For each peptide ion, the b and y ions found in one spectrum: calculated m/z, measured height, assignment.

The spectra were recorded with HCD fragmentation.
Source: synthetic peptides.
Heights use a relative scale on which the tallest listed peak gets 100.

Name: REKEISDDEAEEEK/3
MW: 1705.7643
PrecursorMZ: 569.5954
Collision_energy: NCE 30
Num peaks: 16
147.113 48 y1
276.155 45 y2
286.151 37 b2
328.690 98 b5 2+
429.719 100 b7 2+
487.233 47 b8 2+
534.241 55 y4
543.289 61 b4
551.754 37 b9 2+
587.273 42 b10 2+
605.278 74 y5
651.794 52 b11 2+
734.320 46 y6
849.347 46 y7
964.374 53 y8
1051.406 58 y9

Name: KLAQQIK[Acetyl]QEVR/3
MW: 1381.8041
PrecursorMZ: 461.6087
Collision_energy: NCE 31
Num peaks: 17
175.119 22 y1
221.145 6 b4 2+
242.186 5 b2
266.148 2 y4 2+
274.187 37 y2
285.174 2 b5 2+
313.223 5 b3
351.201 12 y5 2+
403.230 30 y3
441.282 10 b4
531.289 100 y4
569.341 27 b5
682.425 31 b6
701.394 97 y5
814.478 15 y6
852.530 2 b7
942.537 2 y7

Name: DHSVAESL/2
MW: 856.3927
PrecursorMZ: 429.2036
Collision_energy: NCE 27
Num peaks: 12
110.071 1 imm(H)
132.102 86 y1
219.134 99 y2
253.093 32 b2
320.140 2 b6 2+
340.125 23 b3
348.177 2 y3
363.656 5 b7 2+
439.194 32 b4
510.231 61 b5
639.273 100 b6
726.305 55 b7

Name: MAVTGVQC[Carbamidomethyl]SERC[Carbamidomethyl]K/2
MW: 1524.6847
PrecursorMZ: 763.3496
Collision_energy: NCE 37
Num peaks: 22
147.113 7 y1
203.085 100 b2
302.153 18 b3
307.143 8 y2
403.201 5 b4
460.222 11 b5
463.245 16 y3
484.208 5 y7 2+
533.742 4 y8 2+
562.253 13 y9 2+
592.287 6 y4
612.777 19 y10 2+
662.311 8 y11 2+
679.319 17 y5
697.829 4 y12 2+
839.350 48 y6
967.408 68 y7
1066.477 27 y8
1123.498 69 y9
1224.546 79 y10
1323.614 18 y11
1394.651 6 y12

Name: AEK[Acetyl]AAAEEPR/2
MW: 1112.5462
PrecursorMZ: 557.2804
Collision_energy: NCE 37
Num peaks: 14
175.119 6 y1
201.087 15 b2
272.172 66 y2
371.193 36 b3
372.188 3 y7 2+
401.214 11 y3
442.230 6 b4
457.241 3 y8 2+
513.267 1 b5
530.257 14 y4
601.294 39 y5
672.331 89 y6
743.368 100 y7
913.474 34 y8